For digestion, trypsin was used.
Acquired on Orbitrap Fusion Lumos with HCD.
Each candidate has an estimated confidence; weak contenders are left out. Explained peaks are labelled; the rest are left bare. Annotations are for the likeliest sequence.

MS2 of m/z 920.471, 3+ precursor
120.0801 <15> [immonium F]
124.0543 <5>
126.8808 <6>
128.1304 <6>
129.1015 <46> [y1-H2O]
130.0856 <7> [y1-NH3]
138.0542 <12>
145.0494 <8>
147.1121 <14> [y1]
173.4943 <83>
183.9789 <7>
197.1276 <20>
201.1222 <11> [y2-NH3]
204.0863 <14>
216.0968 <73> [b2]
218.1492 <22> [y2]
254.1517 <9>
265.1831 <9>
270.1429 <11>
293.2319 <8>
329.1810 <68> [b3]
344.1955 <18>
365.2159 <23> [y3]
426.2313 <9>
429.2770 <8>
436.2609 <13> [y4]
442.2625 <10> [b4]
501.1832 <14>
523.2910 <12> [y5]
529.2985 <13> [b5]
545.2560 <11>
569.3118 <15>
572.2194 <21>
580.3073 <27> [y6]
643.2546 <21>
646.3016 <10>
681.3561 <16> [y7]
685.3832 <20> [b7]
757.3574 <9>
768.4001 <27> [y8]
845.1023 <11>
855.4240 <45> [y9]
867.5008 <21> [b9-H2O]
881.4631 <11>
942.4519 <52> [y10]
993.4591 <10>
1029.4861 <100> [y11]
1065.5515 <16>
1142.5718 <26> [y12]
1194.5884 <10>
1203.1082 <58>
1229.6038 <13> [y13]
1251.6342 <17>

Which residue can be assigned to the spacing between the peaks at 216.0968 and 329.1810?
Observed 113.0842, residue mass 113.0841, matched to leucine or isoleucine (L/I).

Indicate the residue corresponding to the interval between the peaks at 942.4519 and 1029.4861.
The residue mass of serine (S) is 87.0320, which matches the gap of 87.0342.

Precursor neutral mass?
The m/z less the proton mass (1.00728), all multiplied by 3, is 2758.391 Da.

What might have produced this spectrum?
TNLLSGVTVSALSADTSLSSSSTGSAFAK (99%)

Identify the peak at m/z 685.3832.
The ion observed at m/z 685.3832 is b7. It represents the first 7 residues (TNLLSGV), charge 1+.